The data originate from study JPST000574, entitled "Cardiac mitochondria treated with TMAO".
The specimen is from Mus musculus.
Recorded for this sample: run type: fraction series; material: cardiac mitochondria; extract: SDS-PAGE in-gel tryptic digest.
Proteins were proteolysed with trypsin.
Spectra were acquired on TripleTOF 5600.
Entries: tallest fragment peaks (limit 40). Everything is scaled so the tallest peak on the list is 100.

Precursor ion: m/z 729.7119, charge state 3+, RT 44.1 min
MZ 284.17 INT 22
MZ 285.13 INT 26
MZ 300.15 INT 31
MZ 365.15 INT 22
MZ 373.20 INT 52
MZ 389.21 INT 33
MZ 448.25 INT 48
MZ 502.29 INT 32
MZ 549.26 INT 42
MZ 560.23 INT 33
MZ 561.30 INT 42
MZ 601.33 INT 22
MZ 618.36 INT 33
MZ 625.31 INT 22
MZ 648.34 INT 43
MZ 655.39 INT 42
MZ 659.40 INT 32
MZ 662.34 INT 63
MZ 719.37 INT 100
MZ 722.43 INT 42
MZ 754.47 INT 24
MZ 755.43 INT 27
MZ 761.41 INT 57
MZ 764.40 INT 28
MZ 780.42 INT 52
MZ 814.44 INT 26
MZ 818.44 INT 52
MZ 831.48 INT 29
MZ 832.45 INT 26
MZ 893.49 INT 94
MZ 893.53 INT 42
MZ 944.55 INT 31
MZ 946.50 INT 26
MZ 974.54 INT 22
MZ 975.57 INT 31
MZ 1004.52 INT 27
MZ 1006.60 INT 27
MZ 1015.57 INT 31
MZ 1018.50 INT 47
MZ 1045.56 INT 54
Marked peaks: y5 (549.26), y6 (662.34), y7 (761.41), y8 (832.45), y9 (946.50), y10 (1045.56), b6 (561.30), y8-H2O (814.44)
Peptide call: ASAFALQEQPVVNAVIDDATK
Reliability: very likely, 90%
Alternatives: none close
Modified residues: none; Formula: C96H155N25O33; Intensity explained: 22%; Cleavages seen: 7 of 20; Protein match: Dihydrolipoyllysine-residue succinyltransferase component of 2-oxoglutarate dehydrogenase complex, mitochondrial (Dlst, Q9D2G2); Protein positions: 288-308